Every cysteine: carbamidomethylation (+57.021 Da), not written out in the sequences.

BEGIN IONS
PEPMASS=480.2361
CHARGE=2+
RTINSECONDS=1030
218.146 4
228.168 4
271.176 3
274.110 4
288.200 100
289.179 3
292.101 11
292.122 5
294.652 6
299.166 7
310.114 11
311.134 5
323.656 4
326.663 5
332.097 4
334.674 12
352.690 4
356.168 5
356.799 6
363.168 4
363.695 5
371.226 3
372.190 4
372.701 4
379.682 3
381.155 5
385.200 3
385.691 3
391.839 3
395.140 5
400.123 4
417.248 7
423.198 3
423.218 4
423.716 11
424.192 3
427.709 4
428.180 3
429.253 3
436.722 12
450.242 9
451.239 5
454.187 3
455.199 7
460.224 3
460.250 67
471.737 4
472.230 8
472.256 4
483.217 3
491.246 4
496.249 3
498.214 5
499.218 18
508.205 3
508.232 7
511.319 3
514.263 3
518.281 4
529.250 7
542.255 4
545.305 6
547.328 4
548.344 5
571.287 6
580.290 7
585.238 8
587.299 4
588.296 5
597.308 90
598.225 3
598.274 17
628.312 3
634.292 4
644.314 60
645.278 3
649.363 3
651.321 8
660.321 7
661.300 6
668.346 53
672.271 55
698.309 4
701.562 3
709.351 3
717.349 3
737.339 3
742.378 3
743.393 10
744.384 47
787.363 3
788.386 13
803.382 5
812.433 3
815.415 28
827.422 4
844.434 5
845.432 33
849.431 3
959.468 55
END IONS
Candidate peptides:
1. SGFAHGDIR [99%]
Mods: none | Formula: C41H62N14O13 | Calculated mass: 958.4621 Da | Bond coverage: 6 of 8 | From protein: Acyl-CoA thioesterase II (CCNA_01877, A0A0H3C8E4) | Protein positions: 253-261 | Taxon: Caulobacter vibrioides | Neutral mass: 958.458 Da | Stretches of unproven order: G6-D7, I8-R9
Peaks accounted for: 288.200 [y2]; 597.308 [y5]; 460.250 [y4]; 959.468 [precursor]; 672.271 [b7]; 668.346 [y6]; 815.415 [y7]; 436.722 [y8++]; 334.674 [y6++]; 310.114 [int. HGD]; 651.321 [y6-NH3]; 580.290 [y5-NH3]; 356.168 [int. FAH]; 363.168 [b4]; 271.176 [y2-NH3]; 423.198 [int. HGDI]
Looks chimeric with: LTVGHTMAK, charge 2, m/z 479.26; its peaks: 371.226 [b4]; 587.299 [y5]; 644.314 [y6]; 844.434 [y8]

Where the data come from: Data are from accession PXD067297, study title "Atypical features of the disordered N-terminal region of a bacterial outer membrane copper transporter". The biological source of the sample is Caulobacter vibrioides NA1000. Conditions of this sample: strain: NA1000; medium: PYE. enzyme=trypsin. Run on timsTOF Pro.